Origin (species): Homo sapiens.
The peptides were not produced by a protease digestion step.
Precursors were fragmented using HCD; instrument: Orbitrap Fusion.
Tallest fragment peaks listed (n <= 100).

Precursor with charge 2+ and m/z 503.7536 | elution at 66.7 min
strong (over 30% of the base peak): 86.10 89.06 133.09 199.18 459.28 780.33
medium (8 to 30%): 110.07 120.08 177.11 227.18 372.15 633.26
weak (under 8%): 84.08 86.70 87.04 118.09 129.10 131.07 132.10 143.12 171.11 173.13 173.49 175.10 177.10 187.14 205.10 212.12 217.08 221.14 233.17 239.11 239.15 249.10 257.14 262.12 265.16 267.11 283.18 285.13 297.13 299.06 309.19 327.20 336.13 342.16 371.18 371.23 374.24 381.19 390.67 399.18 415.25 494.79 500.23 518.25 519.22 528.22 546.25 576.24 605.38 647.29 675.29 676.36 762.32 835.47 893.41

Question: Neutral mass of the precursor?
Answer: A neutral mass of 1005.493 Da follows from (m/z − 1.00728) × 2.

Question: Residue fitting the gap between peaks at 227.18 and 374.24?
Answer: Delta = 147.06; match: phenylalanine (F) (residue mass 147.07).

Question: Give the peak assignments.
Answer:
* 86.10 = imm L/I
* 110.07 = imm H
* 120.08 = imm F
* 177.10 = int. FG-CO
* 199.18 = a2
* 205.10 = int. FG
* 217.08 = y2-H2O
* 227.18 = b2
* 239.11 = int. HE-CO
* 249.10 = int. HE-H2O
* 257.14 = int. FH-CO
* 262.12 = int. FGG
* 267.11 = int. HE
* 285.13 = int. FH
* 342.16 = int. GFH
* 372.15 = y3
* 374.24 = b3
* 390.67 = y7(2+)
* 399.18 = int. GGFH
* 519.22 = y4
* 576.24 = y5
* 633.26 = y6
* 762.32 = y7-H2O
* 780.33 = y7
* 893.41 = y8

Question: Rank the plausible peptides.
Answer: ILFGGFHES [99%]

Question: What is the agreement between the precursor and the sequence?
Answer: The calculated value is m/z 503.7533, and the resulting error is +0.7 ppm.

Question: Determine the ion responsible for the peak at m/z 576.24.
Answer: The identity of the m/z 576.24 peak is y5: the last 5 residues (GFHES), charge 1+.

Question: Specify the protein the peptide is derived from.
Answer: Kelch domain-containing protein 4 (KLHDC4, Q8TBB5), residues 190 to 198.

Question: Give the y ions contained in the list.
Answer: y3, y4, y5, y6, y7 and y8.